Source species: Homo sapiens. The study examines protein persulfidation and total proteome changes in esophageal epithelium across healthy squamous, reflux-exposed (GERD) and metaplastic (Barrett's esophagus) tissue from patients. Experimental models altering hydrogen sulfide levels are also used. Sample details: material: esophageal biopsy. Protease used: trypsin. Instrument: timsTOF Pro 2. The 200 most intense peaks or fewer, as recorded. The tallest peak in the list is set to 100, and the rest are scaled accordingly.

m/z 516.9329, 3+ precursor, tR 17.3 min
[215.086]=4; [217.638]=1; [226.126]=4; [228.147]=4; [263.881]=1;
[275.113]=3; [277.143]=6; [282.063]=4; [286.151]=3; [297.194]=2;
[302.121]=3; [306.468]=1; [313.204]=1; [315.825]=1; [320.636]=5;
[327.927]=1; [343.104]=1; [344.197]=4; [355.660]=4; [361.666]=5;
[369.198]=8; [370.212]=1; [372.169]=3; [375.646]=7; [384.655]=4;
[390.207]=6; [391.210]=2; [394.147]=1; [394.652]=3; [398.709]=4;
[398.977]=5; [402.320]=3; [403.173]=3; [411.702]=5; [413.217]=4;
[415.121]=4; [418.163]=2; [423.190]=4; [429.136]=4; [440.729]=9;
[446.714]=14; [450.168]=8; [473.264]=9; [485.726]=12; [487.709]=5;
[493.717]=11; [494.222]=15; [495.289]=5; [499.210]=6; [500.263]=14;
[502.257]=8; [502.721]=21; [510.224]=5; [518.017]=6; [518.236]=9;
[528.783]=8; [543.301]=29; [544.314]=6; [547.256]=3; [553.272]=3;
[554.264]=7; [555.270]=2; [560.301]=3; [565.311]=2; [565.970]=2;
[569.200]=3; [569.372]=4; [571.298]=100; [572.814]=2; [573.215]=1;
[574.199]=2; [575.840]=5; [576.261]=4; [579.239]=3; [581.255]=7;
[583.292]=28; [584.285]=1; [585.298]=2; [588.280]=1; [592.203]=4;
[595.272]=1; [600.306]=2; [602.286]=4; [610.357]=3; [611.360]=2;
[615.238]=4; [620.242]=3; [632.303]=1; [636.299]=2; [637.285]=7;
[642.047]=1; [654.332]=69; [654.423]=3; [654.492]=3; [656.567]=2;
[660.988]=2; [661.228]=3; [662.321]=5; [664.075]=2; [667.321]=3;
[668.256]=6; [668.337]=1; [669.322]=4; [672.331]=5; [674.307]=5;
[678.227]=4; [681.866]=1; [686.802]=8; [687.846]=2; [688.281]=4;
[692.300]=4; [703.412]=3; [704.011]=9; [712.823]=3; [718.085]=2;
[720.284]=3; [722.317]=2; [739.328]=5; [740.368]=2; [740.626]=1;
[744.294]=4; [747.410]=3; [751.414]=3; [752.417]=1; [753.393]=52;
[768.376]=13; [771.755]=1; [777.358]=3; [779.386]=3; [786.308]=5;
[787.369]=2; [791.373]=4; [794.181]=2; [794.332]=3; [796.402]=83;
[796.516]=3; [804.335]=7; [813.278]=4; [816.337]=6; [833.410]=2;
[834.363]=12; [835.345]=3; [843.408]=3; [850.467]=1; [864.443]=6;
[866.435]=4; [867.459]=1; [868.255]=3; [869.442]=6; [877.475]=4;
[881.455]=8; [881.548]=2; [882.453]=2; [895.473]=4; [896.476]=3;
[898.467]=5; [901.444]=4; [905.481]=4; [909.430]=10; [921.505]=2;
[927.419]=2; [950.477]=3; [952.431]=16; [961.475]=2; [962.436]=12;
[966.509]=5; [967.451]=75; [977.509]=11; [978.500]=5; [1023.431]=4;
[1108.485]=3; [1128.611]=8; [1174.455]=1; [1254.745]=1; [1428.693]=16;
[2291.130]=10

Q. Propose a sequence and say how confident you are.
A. RQQSAPQVAVN[Deamidated]GHR
Confidence in the match: very high, 98%

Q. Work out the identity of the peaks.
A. 277.143 b5-H2O 2+; 286.151 b5 2+; 369.198 y3; 398.709 b7 2+; 413.217 b3; 495.289 int PQVAV; 500.263 b4; 543.301 a5; 554.264 b5-NH3; 555.270 b5-NH3 isotope; 571.298 b5; 583.292 y5; 654.332 y6; 668.337 b6; 687.846 b13 2+; 753.393 y7; 779.386 b7-NH3; 796.402 b7; 864.443 y8-NH3; 877.475 b8-H2O; 881.455 y8; 882.453 y8 isotope; 895.473 b8; 896.476 b8 isotope; 961.475 y9-NH3; 966.509 b9; 978.500 y9

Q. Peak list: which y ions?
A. y3, y5, y6, y7, y8 and y9.

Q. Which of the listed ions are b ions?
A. b3, b4, b5, b6, b7, b8, b9 and b13.

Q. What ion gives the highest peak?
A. The ion b5 gives the peak at m/z 571.298; it corresponds to the first 5 residues (RQQSA), charge 1+.

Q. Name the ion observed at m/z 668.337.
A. The peak at m/z 668.337 belongs to b6, i.e. the first 6 residues (RQQSAP), charge 1+.